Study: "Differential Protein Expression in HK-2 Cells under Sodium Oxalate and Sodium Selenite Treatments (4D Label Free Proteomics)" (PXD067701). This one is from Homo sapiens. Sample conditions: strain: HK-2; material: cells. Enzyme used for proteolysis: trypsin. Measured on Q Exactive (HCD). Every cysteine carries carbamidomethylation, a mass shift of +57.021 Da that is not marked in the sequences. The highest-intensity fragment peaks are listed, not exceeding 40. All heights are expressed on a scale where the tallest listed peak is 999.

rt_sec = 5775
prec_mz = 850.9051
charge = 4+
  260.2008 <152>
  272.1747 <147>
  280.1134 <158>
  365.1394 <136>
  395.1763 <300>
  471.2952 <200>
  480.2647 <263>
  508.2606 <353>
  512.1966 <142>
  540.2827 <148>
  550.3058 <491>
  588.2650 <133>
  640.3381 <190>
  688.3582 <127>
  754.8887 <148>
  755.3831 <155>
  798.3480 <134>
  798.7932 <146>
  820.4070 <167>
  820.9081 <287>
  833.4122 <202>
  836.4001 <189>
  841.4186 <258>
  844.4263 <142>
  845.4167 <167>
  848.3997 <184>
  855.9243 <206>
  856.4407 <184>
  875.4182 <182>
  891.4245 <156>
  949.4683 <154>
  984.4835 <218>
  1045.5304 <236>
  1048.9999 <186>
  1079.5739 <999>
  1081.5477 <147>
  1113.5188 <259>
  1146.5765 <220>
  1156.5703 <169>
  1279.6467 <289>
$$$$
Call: CFGFVTYSNVEEADAAMAASPHAVDGNTVELK
Probability: 90%
Modifications: only the fixed ones; Calculated mass: 3399.5388 Da; Bond coverage: 9 of 31; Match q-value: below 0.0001; From protein: Heterogeneous nuclear ribonucleoprotein A0 (HNRNPA0, Q13151); Protein's organism: Homo sapiens; Observed mass: 3399.591 Da
Explained peaks: 260.2008 y2, 280.1134 a2, 512.1966 b4, 640.3381 y12 2+, 754.8887 y15 2+, 820.4070 y16 2+, 820.9081 y16 2+ M+1, 855.9243 y17 2+, 984.4835 y20 2+, 1048.9999 y21 2+, 1113.5188 y22 2+, 1279.6467 y12